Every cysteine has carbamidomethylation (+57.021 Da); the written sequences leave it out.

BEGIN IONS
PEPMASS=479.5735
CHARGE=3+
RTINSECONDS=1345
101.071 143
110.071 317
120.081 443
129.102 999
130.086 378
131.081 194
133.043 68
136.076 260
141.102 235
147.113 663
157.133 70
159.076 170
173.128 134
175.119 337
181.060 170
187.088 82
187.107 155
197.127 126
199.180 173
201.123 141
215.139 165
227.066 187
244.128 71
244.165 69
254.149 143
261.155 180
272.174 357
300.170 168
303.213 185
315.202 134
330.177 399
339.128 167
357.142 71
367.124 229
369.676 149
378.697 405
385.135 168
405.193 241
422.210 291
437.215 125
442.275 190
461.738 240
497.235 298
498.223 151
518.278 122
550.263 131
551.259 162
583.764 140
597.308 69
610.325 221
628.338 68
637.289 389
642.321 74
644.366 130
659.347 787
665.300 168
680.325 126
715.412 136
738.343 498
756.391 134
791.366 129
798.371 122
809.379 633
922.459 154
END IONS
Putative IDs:
  QDGTLLATSCKDK	almost certain, 99%
Elemental formula: C58H101N17O23S; Precursor mass error: +0.7 ppm; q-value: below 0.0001; Neutral mass: 1435.699 Da; Stretches of unproven order: Q1-D2, G3-T4, C10-D12
Peak annotations:
y1 147.113
y4 550.263
y5 637.289
y6 738.343
y6^2 369.676
y7 809.379
y7^2 405.193
y8 922.459
y8^2 461.738
y9^2 518.278
y11^2 597.308
y1-H2O 129.102
y1-NH3 130.086
y2-H2O 244.128
y3-NH3^2 187.107
y7-H2O 791.366
b2-NH3 227.066
b4-NH3 385.135
b5-H2O 497.235
b5-NH3 498.223
b6-H2O 610.325
a1 101.071
C(cam) immonium 133.043

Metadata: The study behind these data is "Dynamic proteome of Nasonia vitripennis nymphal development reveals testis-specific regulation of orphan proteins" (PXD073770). Organism: Nasonia vitripennis. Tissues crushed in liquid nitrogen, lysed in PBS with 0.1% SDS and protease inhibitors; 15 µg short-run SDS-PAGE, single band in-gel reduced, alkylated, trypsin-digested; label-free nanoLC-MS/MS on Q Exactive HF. Digestion: trypsin. Measurements were performed with Q Exactive HF as the instrument.